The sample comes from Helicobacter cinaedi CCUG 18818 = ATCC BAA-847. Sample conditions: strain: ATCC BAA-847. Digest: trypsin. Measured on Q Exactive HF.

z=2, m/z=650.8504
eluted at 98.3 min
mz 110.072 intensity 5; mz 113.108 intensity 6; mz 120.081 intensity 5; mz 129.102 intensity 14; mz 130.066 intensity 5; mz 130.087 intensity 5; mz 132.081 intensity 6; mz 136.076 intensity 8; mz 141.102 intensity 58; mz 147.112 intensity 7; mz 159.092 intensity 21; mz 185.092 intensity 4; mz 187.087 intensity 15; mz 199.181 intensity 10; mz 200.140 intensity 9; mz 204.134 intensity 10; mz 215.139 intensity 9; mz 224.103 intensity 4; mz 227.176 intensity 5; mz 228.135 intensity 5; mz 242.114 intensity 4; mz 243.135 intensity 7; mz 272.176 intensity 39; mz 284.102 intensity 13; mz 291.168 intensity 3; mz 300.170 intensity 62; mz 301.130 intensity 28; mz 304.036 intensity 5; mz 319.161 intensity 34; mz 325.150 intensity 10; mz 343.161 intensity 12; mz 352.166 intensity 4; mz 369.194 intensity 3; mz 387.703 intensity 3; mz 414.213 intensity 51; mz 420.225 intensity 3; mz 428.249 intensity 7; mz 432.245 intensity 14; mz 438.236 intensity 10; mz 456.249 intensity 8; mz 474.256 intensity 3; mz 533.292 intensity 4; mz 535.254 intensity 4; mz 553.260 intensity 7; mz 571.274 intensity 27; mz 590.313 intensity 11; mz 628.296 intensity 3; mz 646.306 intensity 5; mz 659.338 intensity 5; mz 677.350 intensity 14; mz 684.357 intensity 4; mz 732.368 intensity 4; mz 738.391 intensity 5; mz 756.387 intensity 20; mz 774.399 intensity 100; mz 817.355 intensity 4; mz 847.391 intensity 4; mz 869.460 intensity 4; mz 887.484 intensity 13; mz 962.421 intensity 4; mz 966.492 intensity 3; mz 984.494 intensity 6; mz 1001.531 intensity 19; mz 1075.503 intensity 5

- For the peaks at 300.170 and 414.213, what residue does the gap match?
  Between the peaks lies a gap of 114.043, matching asparagine (N), for which the residue mass is 114.043.

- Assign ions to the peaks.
  129.10	y1-H2O
130.09	y1-NH3
147.11	y1
159.09	immonium W
185.09	internal-PS
200.14	internal-NL-CO
204.13	y2
215.14	internal-TL
224.10	internal-PSG-H2O
228.14	internal-NL
242.11	internal-PSG
272.18	a2
300.17	b2
301.13	internal-WN
319.16	y3
343.16	internal-PSGT
387.70	y8²⁺
414.21	b3
432.25	y4
456.25	internal-PSGTL
533.29	y5
571.27	internal-PSGTLN[Deamidated]
590.31	y6
659.34	y7-H2O
677.35	y7
756.39	y8-H2O
774.40	y8
887.48	y9
984.49	y10-NH3
1001.53	y10

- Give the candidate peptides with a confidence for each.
  IWNLPSGTLN[Deamidated]GK
Assignment confidence: 99%
Lower-ranked matches: none in contention

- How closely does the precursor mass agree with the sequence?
  That is an error of +3.0 ppm, since the calculated m/z is 650.8484.

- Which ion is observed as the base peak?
  That peak, m/z 774.399, is y8: the last 8 residues (PSGTLNGK), charge 1+.

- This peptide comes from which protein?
  Nitrate reductase (napA, A0AAI8QH72), residues 506 to 517.

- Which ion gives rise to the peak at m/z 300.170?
  Ion b2 is the peak at m/z 300.170: the first 2 residues (IW), charge 1+.